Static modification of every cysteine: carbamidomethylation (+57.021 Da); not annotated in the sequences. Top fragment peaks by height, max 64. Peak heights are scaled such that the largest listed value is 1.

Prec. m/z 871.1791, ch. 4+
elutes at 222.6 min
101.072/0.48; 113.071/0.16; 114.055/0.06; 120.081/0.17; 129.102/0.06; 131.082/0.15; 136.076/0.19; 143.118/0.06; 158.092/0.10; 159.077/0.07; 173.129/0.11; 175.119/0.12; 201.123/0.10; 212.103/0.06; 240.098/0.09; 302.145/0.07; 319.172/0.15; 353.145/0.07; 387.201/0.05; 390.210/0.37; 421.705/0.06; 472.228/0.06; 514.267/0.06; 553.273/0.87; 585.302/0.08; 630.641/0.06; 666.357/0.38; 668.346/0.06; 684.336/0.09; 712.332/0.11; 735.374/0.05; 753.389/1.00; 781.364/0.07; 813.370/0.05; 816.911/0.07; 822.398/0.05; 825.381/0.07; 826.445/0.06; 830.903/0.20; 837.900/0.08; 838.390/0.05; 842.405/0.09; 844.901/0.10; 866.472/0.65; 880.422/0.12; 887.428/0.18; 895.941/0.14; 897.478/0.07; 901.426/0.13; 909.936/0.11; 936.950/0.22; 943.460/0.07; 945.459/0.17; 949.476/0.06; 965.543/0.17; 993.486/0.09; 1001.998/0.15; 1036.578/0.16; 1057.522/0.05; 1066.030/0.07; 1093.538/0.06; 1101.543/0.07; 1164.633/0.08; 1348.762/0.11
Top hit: EKMTQIMFEAFN[Deamidated]TPAMYVAIQAVLSLYASGR (prob. 45%); EKMTQIMFEAFNTPAMYVAIQAVLSLYASGR via the M+1 peak (prob. 20%); EKMTQ[Deamidated]IMFEAFNTPAMYVAIQAVLSLYASGR (prob. 20%)
Protein: Beta-actin-like protein 2 (ACTBL2, Q562R1); Protein positions: 118-148
Explained peaks (top candidate):
175.12  y1
319.17  y3
390.21  y4
553.27  y5
666.36  y6
753.39  y7
866.47  y8
965.54  y9
1036.58  y10
1164.63  y11
1348.76  y13
158.09  y1-NH3
302.15  y3-NH3
735.37  y7-H2O
131.08  int(AS-CO)
159.08  int(AS)
173.13  int(LS-CO)
201.12  int(LS)
101.07  imm(Q)
120.08  imm(F)
136.08  imm(Y)

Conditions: In terms of species, the sample is from Homo sapiens. Conditions of this sample: material: peripheral blood mononuclear cells; treatment: inflammatory stimulation; extract: cytoplasmic protein fraction; method: Q Exactive, shotgun LC-MS/MS. Protease: trypsin. The fragments were produced by HCD.